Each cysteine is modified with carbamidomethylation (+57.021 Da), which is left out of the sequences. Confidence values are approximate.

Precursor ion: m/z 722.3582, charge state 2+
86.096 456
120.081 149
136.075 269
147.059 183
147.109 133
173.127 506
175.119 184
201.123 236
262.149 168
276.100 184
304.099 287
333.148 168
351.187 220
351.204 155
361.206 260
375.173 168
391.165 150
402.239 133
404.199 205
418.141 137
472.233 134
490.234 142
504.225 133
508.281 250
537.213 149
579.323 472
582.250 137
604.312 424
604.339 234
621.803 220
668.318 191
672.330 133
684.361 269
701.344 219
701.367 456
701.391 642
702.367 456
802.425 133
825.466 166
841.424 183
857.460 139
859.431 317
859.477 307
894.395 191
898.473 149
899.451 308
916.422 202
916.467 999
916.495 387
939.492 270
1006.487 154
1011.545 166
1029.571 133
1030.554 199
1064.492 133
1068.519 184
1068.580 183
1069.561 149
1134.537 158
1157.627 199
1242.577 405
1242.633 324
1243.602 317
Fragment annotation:
  175.119 y1
  262.149 y2
  604.312 y6
  701.367 y7
  351.187 y7++
  1243.602 y13
  201.123 b2
  472.233 b5
  173.127 a2
  86.096 L/I immonium
Top candidate: SLPSSPSSPSSPASR (fairly confident, 90%)
PTMs: none; Formula: C59H98N18O24; Matched intensity: 20%; Organism: Homo sapiens; Neutral mass: 1442.702 Da

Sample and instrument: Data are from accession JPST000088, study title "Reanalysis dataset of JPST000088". Organism(s): Homo sapiens. Enzyme used for proteolysis: trypsin. Instrument for these spectra: TripleTOF 5600.